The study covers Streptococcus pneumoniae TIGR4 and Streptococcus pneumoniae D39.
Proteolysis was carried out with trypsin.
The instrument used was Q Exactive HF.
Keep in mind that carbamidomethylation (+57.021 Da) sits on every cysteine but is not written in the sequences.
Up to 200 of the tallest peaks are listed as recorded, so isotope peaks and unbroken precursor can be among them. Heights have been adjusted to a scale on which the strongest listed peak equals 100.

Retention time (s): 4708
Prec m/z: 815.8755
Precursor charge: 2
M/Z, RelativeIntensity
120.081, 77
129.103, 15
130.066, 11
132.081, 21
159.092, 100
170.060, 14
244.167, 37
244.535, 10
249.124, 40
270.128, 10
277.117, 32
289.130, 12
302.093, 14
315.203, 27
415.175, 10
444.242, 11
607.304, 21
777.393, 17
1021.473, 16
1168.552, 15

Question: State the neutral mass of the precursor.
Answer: The m/z less the proton mass (1.00728), all multiplied by 2, is 1629.736 Da.

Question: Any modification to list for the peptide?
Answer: No, none.

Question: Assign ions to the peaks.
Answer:
244.167: y2 +PK
315.203: y3 +A
444.242: y4 +E
607.304: y5 +Y
1021.473: y9
1168.552: y10 +F
277.117: b2 +FE
129.103: y1-H2O
249.124: a2
120.081: Imm-F
159.092: Imm-W

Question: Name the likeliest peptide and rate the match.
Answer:
1. FEWFDEGLYEAPK, 99%

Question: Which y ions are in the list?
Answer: y2, y3, y4, y5, y9 and y10.

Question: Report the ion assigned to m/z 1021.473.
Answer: Peak at m/z 1021.473, assigned y9: the last 9 residues (DEGLYEAPK), charge 1+.